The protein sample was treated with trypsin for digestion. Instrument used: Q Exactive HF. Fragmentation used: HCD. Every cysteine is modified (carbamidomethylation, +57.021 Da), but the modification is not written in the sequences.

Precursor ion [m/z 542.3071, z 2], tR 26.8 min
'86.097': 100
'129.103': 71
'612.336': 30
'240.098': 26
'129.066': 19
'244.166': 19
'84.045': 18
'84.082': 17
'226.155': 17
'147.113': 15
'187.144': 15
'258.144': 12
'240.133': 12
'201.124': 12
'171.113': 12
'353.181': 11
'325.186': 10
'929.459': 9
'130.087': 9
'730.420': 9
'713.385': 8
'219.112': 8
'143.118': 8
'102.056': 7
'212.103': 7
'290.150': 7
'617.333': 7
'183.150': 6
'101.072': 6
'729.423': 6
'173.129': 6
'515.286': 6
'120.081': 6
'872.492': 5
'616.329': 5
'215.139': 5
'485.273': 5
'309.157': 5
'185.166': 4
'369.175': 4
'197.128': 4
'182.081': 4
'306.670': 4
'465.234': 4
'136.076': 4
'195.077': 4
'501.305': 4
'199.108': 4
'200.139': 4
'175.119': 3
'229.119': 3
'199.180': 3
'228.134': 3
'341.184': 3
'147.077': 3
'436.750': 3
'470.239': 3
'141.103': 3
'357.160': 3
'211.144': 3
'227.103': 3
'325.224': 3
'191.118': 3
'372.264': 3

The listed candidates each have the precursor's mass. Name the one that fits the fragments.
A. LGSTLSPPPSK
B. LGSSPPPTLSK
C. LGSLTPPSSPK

Option C. Matched b and y ions by option: 5 for A, 3 for B and 8 for C.

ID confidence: confident, 99%
Labelled peaks: 84.08 (imm. K-NH3), 86.10 (imm. L/I), 129.10 (y1-H2O), 130.09 (y1-NH3), 143.12 (a2), 147.11 (y1), 171.11 (b2), 226.16 (y2-H2O), 240.13 (b3-H2O), 244.17 (y2), 258.14 (b3), 306.67 (y6(2+)), 369.18 (int(PPSS)), 515.29 (y5), 612.34 (y6), 713.39 (y7)